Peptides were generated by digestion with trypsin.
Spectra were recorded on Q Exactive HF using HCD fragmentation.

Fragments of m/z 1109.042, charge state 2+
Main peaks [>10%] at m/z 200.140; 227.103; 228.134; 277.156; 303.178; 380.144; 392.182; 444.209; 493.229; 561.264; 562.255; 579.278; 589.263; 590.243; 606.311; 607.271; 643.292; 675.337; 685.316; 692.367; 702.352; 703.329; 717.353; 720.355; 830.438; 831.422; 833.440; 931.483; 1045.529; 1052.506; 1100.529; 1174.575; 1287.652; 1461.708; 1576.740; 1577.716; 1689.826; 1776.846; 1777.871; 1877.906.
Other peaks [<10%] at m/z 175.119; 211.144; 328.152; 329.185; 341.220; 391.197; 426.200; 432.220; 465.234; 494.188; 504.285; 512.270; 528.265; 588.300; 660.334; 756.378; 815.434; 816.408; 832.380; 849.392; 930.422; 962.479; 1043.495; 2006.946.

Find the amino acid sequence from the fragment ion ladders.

The precursor ion (m/z 1109.042, charge 2+) has a neutral mass of 2216.069 Da.

Here is the y series, read from the C-terminus and starting from water plus a proton (19.018):
y1 175.119: +156.101 = R
y2 303.178: +128.059 = Q
y3 432.220: +129.042 = E
y4 561.264: +129.044 = E
y5 660.334: +99.070 = V
y6 717.353: +57.019 = G
y7 830.438: +113.085 = L/I
y8 931.483: +101.045 = T
y9 1045.529: +114.046 = N
y10 1174.575: +129.046 = E
y11 1287.652: +113.077 = L/I
y 1461.708: +174.056 = a mass that would fit S + S
y 1576.740: +115.032 = D
y 1689.826: +113.086 = L/I
y 1776.846: +87.020 = S
y 1877.906: +101.060 = T
y 2006.946: +129.040 = E
Last y ion to whole peptide (MH+): 210.13 = tentatively L/I + P, order unknown

The b ladder begins at 1.007 (a proton) and is read from the N-terminus:
b2 211.144: +210.137 = tentatively L/I + P, order unknown
b 528.265: +317.121 = tentatively M + W, order unknown
b 756.378: +228.113 = tentatively D + L/I, or E + V, or M + P, order unknown
b 930.422: +174.044 = residues not identified by this step
b 1043.495: +113.073 = L/I

Reading, N- to C-terminus: [gap 210.137]ETSLD[gap 174.044]LENTLGVEEQR (unresolved stretches are given as masses). L is written for L/I.

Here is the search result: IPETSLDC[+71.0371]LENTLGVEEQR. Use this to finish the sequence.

The gap of 210.137 is IP, calculated 210.137.
The gap of 174.044 is C[+71.0371], calculated 174.046.
The peptide's calculated mass is 2216.063 Da.

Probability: 90%
Peak identities:
mz,ion
717.353,y(6)+
1576.740,y(13)+
1174.575,y(10)+
1045.529,y(9)+
1461.708,y(12)+
579.278,y(10)-NH3++
561.264,y(4)+
1287.652,y(11)+
1776.846,y(15)+
1052.506,y(18)++
303.178,y(2)+
830.438,y(7)+
643.292,y(5)-NH3+
1100.529,p-NH3++
931.483,y(8)+
1689.826,y(14)+
1877.906,y(16)+
175.119,y(1)+
2006.946,y(17)+
328.152,internal-PET
756.378,b(7)+
211.144,b(2)+
930.422,b(8)+
528.265,b(5)+
432.220,y(3)+
1043.495,b(9)+
329.185,internal-NTL
660.334,y(5)+